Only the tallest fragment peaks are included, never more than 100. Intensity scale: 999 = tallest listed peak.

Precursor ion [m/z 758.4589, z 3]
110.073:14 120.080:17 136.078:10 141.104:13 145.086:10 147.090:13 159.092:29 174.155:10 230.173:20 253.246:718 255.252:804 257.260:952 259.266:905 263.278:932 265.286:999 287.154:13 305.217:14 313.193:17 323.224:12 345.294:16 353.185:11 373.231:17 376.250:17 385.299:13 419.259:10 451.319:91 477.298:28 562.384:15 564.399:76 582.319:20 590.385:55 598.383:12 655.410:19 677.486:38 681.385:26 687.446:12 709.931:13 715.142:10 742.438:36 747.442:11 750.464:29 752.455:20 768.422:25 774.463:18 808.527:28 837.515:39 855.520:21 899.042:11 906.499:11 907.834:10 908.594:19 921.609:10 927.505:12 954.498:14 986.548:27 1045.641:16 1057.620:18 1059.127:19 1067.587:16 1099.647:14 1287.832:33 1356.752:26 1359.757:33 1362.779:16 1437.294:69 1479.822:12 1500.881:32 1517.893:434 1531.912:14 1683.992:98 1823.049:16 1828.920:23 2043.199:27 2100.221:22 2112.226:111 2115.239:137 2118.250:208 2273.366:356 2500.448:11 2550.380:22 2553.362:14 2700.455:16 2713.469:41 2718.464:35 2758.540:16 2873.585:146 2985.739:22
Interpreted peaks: 451.32 [y(1)]; 598.38 [y(2)]; 655.41 [y(3)]; 742.44 [y(4)]; 855.52 [y(5)]; 1287.83 [y(6)]; 750.46 [y(8)^2]; 1683.99 [y(10)]; 899.04 [y(11)^2]; 376.25 [b(1)]; 477.30 [b(2)]; 590.39 [b(3)]; 687.45 [b(4)]; 774.46 [b(5)]; 986.55 [b(7)]; 709.93 [b(8)^2]; 1531.91 [b(9)]; 1823.05 [b(12)]; 837.52 [y(5)-H2O]; 419.26 [y(5)-H2O^2]; 562.38 [a(3)]; 752.46 [p-H2O^3]; 2273.37 [p]; 120.08 [imm F]
Likeliest peptide: [+304.2071]-ATLPSPDK[+304.2071]LSGFK[+304.2071]
Estimated probability: 0.90
Not ruled out: nothing close
PTMs: a TMTpro tag on the N-terminus, a TMTpro tag on K8 and a TMTpro tag on K13; Calculated mass: 2272.3613 Da; Share of listed intensity explained: 12%; Cleavages seen: 11 of 12; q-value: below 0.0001; Protein: Ubiquitin-like modifier-activating enzyme 1 (Uba1, G3IBG3); Protein's organism: Cricetulus griseus; Residues whose order the peaks leave open: P6-D7

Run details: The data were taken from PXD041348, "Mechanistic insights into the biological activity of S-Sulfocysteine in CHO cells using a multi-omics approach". The sample under study is from Cricetulus griseus. Conditions of this sample: run type: fraction series; strain: CHO-K1 GS; material: cells; extract: tryptic peptides, high pH reversed-phase fraction; fraction: fraction 4. The sample was digested using trypsin. Which instrument? timsTOF Pro.